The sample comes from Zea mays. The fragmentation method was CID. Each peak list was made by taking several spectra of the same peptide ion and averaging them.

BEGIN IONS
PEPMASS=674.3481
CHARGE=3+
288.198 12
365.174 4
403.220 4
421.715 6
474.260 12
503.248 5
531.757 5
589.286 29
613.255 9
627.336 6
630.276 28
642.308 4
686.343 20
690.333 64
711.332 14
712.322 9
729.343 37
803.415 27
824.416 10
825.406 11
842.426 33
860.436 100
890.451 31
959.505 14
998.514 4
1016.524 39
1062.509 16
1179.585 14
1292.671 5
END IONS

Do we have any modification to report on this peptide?
No modifications to list.

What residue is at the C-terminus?
R (arginine).

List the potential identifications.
{"SQGASQAVLYGVGLTDADLR": "99%"}

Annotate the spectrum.
- y2, 288.198
- y3, 403.220
- y4, 474.260
- y5, 589.286
- y6, 690.333
- y7, 803.415
- y8, 860.436
- y9, 959.505
- y10, 1016.524
- y11, 1179.585
- y12, 1292.671
- b7, 630.276
- b8, 729.343
- b9, 842.426
- b11, 1062.509
- y8-H2O^2, 421.715
- y10-H2O, 998.514
- b7-NH3, 613.255
- b8-H2O, 711.332
- b8-NH3, 712.322
- b9-H2O, 824.416
- b9-NH3, 825.406

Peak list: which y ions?
y2, y3, y4, y5, y6, y7, y8, y9, y10, y11 and y12.

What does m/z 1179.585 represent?
m/z 1179.585 is due to y11, that is, the last 11 residues (YGVGLTDADLR), charge 1+.

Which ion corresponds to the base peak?
The peak at m/z 860.436 is y8: the last 8 residues (GLTDADLR), charge 1+.

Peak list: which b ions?
b7, b8, b9 and b11.